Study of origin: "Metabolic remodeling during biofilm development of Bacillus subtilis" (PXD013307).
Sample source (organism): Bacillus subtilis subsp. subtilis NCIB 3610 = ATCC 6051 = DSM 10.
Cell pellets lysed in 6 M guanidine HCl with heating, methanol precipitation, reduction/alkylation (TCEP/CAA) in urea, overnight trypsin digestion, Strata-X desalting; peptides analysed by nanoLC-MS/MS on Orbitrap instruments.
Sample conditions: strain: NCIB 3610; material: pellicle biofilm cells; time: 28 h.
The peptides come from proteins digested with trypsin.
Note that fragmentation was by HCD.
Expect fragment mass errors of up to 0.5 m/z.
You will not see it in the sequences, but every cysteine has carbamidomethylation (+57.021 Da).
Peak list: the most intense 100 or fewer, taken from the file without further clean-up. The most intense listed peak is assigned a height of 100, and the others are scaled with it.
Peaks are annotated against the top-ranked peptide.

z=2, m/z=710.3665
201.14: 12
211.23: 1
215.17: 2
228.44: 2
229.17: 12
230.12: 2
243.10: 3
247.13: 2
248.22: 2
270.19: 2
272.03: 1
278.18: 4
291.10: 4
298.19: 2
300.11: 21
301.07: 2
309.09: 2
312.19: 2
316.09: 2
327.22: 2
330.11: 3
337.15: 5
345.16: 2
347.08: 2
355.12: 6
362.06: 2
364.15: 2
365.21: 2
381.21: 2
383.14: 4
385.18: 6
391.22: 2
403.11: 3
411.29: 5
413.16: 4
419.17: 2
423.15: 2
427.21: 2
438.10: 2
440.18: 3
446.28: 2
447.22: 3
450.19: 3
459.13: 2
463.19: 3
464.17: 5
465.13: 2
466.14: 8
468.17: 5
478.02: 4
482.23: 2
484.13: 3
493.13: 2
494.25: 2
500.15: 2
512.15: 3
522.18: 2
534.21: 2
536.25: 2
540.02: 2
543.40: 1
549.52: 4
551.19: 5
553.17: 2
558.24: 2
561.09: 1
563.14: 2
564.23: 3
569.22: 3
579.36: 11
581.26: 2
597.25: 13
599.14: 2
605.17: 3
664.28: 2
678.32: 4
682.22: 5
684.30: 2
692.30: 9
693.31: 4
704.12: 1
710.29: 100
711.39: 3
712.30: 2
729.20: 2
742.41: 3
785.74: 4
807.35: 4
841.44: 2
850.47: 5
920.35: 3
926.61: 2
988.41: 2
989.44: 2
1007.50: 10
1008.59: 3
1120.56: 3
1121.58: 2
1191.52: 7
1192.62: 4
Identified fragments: 278.18 y_2 +MK, 391.22 y_3 +I, 678.32 y_6 +EAS, 807.35 y_7 +E, 920.35 y_8 +L, 1007.50 y_9 +S, 1120.56 y_10 +I, 1191.52 y_11 +A, 229.17 b_2 +PM, 300.11 b_3 +A, 413.16 b_4 +I, 500.15 b_5 +S, 742.41 b_7 +LE, 989.44 y_9-H2O, 482.23 b_5-H2O, 201.14 a_2, 272.03 a_3, 385.18 a_4, 1008.59 y_9 M+1, 1121.58 y_10 M+1, 1192.62 y_11 M+1
Best match: PMAISLEEASIMK - 99%
Modifications: none; Chemical formula: C61H106N14O20S2; Explained intensity: 25%; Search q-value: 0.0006; Order taken from the database: P1-M2, E8-S10, M12-K13